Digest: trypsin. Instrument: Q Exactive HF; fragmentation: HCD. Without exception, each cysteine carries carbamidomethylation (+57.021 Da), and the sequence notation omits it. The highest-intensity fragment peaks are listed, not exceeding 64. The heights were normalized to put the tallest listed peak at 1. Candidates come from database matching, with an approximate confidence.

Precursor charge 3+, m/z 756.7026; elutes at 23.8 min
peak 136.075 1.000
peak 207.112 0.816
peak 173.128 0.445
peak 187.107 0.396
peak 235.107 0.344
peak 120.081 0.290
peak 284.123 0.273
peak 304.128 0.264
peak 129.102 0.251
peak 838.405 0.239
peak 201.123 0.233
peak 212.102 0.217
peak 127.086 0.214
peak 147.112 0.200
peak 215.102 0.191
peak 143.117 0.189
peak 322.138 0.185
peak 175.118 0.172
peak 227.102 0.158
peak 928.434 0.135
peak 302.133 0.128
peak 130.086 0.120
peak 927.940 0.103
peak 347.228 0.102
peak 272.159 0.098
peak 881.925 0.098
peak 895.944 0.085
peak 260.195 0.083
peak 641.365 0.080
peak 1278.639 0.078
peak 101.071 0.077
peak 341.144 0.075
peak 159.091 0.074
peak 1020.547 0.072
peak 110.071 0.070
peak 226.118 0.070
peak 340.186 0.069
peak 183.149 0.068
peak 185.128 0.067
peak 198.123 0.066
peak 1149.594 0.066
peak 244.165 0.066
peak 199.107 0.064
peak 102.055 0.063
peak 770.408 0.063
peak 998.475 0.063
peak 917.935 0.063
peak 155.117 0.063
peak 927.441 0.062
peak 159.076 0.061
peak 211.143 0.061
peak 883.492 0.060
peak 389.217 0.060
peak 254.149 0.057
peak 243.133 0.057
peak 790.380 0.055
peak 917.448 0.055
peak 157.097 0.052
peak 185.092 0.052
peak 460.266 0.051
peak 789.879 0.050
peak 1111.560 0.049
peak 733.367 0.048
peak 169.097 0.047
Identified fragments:
102.055 imm(E)
110.071 imm(H)
120.081 imm(F)
129.102 y1-H2O
130.086 y1-NH3
136.075 imm(Y)
147.112 y1
157.097 int SP-CO
159.076 int AS
159.091 imm(W)
173.128 int SI-CO
185.092 int SP
185.128 int IA
201.123 int SI
207.112 a2
212.102 int PN
235.107 b2
243.133 int LE
254.149 int SIA-H2O
260.195 y2
272.159 int SIA
304.128 b3-H2O
322.138 b3
347.228 y3
641.365 y5
770.408 y6
789.879 y12^2
790.380 y12^2 M+1
838.405 y13^2
881.925 y14^2
883.492 y7
917.448 y15^2
1020.547 y8
1149.594 y9
1278.639 y10
Call: AYSIASPNWEEHLEFFSIK
Estimated probability: 0.99
Runners-up: -
Formula: C107H150N24O31 | Theoretical neutral mass: 2267.0899 Da | Precursor mass error: -1.7 ppm | Intensity explained: 66% | Backbone bonds with an ion: 15 of 18 | Neutral mass: 2267.086 Da